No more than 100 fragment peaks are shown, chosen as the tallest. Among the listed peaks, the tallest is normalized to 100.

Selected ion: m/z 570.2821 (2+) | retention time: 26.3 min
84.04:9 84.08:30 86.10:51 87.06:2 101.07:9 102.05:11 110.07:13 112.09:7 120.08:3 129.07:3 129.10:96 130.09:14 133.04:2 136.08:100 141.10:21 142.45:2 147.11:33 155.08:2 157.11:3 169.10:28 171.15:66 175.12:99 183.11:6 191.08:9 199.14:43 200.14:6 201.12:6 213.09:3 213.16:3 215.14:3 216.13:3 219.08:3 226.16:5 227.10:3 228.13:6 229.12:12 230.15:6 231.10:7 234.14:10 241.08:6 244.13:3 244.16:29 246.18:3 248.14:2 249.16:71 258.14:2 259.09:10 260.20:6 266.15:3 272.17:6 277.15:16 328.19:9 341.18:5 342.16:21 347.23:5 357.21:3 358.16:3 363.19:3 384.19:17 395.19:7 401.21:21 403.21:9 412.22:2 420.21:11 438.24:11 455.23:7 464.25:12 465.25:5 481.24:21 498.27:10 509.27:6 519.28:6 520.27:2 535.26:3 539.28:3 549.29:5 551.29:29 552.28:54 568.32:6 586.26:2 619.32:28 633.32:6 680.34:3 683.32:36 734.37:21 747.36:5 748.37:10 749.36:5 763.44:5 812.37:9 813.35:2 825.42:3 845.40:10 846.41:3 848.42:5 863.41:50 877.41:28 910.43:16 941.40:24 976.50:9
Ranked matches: {"YLETNVGSEK": 0.99}
PTMs: none
Formula: C49H78N12O19
Precursor mass error: -0.9 ppm
Intensity explained: 38%
Bonds covered: 8 of 9
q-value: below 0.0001
Peaks accounted for: immonium Y 136.08, y1-H2O 129.10, a2 249.16, immonium L/I 86.10, y8 863.41, y1 147.11, immonium K-NH3 84.08, y7 734.37, b2 277.15, y1-NH3 130.09, y4 420.21, immonium E 102.05, y8-H2O 845.40, immonium E-H2O 84.04, y9 976.50, y6 633.32, y5 519.28, b8-H2O 846.41, y3 363.19, immonium N 87.06, y2-H2O 258.14

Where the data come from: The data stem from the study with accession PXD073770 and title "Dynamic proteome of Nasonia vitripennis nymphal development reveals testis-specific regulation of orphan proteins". Sample: Nasonia vitripennis. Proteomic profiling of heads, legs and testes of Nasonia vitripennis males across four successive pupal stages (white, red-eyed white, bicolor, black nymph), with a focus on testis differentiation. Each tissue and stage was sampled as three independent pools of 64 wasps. The protein sample was treated with trypsin for digestion. Instrument used: Q Exactive HF.